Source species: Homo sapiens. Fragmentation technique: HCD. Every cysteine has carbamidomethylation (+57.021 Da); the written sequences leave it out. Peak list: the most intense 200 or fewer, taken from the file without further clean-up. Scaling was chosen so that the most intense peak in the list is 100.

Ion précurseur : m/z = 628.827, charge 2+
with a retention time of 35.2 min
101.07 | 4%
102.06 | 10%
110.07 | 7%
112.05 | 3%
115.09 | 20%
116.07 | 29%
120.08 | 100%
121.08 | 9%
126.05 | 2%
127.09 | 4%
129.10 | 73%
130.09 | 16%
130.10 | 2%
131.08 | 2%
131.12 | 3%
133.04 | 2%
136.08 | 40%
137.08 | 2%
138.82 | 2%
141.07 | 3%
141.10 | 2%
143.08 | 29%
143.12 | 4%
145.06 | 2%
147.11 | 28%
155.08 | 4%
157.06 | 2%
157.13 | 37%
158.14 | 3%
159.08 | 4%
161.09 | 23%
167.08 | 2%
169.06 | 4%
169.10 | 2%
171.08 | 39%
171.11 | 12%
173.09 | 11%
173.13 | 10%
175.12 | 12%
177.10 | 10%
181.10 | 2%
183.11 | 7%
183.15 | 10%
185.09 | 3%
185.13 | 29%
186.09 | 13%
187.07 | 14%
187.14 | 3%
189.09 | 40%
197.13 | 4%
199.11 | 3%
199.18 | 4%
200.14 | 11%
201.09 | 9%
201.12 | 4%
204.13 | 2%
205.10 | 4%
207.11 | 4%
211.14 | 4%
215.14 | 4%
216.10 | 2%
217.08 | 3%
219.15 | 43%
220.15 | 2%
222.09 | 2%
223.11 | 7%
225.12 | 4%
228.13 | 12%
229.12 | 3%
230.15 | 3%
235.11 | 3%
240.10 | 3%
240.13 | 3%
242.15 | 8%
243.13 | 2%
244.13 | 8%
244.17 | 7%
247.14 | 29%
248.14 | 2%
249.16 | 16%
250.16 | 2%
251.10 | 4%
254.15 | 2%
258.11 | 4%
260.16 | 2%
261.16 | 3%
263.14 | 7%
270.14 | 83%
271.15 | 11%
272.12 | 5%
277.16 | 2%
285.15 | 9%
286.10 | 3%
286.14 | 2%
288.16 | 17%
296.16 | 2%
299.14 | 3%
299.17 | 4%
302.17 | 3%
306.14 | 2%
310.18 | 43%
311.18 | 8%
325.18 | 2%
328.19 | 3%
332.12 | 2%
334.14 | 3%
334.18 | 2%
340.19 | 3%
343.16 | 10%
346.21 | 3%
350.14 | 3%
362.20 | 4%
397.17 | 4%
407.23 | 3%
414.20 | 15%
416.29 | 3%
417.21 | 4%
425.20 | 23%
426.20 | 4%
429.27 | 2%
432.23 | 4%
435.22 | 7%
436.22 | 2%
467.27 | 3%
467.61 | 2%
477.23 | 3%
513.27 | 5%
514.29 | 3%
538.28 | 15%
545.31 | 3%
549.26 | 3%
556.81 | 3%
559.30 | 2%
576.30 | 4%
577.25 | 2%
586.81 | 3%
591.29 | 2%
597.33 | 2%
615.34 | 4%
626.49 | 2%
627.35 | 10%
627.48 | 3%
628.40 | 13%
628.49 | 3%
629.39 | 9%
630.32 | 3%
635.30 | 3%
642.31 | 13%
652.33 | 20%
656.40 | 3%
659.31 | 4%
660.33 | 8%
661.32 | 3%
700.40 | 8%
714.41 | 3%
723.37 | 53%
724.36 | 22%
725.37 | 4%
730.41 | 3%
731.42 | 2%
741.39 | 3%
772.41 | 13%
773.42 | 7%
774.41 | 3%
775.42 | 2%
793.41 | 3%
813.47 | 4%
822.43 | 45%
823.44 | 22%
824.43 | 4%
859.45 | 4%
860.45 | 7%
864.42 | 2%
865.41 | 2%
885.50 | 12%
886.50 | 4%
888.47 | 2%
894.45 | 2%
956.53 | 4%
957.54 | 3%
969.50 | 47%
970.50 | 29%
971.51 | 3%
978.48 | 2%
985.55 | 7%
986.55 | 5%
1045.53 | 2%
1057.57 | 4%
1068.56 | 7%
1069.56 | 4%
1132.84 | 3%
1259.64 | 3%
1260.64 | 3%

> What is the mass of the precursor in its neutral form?
1255.639 Da, calculated as (m/z − 1.00728) × 2.

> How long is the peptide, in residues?
Peptide length = 11 residues.

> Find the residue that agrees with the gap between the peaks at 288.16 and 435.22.
The interval measures 147.06 and matches phenylalanine (F), residue mass 147.07.

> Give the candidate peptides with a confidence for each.
STVFVANLDYK
Assignment confidence: very strong, 99%

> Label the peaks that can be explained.
120.08 -> imm F; 121.08 -> imm F iso1; 129.10 -> y1-H2O; 130.09 -> y1-NH3; 136.08 -> imm Y; 137.08 -> imm Y iso1; 143.12 -> int VA-CO; 147.11 -> y1; 161.09 -> a2; 171.08 -> b2-H2O; 171.11 -> int VA; 173.13 -> int TV-CO; 183.11 -> int TV-H2O; 186.09 -> int AN; 189.09 -> b2; 200.14 -> int NL-CO; 201.12 -> int TV; 219.15 -> int VF-CO; 220.15 -> int VF-CO iso1; 228.13 -> int NL; 229.12 -> int LD; 247.14 -> int VF; 248.14 -> int VF iso1; 260.16 -> a3; 270.14 -> b3-H2O; 271.15 -> b3-H2O iso1; 285.15 -> int VAN; 288.16 -> b3; 299.17 -> int ANL; 310.18 -> y2; 311.18 -> y2 iso1; 343.16 -> int NLD; 346.21 -> int VFV; 407.23 -> a4; 414.20 -> int ANLD; 417.21 -> b4-H2O; 425.20 -> y3; 426.20 -> y3 iso1; 432.23 -> int FVAN; 435.22 -> b4; 538.28 -> y4; 635.30 -> y5-NH3; 652.33 -> y5; 723.37 -> y6; 724.36 -> y6 iso1; 725.37 -> y6 iso2; 822.43 -> y7; 823.44 -> y7 iso1; 969.50 -> y8; 970.50 -> y8 iso1; 971.51 -> y8 iso2; 1068.56 -> y9; 1069.56 -> y9 iso1